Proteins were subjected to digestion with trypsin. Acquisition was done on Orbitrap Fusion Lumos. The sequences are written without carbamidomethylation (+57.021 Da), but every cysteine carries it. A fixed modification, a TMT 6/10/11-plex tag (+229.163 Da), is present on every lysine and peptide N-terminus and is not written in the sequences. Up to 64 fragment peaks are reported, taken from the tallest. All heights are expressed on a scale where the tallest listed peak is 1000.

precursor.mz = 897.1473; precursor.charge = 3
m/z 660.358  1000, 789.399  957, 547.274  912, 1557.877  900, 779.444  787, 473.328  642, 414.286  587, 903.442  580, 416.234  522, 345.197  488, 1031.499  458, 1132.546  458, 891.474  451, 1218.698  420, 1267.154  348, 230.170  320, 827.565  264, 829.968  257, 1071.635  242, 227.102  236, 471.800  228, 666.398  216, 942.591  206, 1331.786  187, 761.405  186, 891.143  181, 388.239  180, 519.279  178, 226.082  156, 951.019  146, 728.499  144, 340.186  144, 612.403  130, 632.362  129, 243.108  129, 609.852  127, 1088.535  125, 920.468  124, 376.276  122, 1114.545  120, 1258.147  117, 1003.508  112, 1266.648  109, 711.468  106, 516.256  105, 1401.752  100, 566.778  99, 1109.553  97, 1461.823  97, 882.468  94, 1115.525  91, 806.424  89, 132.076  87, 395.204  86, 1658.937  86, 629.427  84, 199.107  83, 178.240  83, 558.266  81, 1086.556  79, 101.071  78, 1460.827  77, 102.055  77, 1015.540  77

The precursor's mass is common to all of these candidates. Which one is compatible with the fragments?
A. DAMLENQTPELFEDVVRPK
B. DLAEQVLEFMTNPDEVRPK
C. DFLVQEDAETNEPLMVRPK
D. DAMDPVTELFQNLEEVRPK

A, sequence DAMLENQTPELFEDVVRPK. b and y ions matched to peaks: 28 for A, 5 for B, 5 for C and 8 for D.

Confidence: near certain
Annotation: imm(Q) 101.071, imm(E) 102.055, int. TP 199.107, int. PE 227.102, tag ion 230.170, int. NQ 243.108, int. PEL 340.186, b1 345.197, y1 376.276, a2 388.239, y5^2+ 414.286, b2 416.234, y6^2+ 471.800, y2 473.328, a3 519.279, b3 547.274, y8^2+ 609.852, y3-17 612.403, y3 629.427, a4 632.362, b4 660.358, y9^2+ 666.398, y4-17 711.468, y4 728.499, a5 761.405, y11^2+ 779.444, b5 789.399, y5 827.565, y12^2+ 829.968, parent-18^3+ 891.143, parent-17^3+ 891.474, b6 903.442, y6 942.591, y14^2+ 951.019, a7 1003.508, y15^2+ 1015.540, b7 1031.499, y7 1071.635, b8-18 1114.545, b8-17 1115.525, b8 1132.546, y8 1218.698, y9 1331.786, y10 1460.827, y10 M+1 1461.823, y11 1557.877, y12 1658.937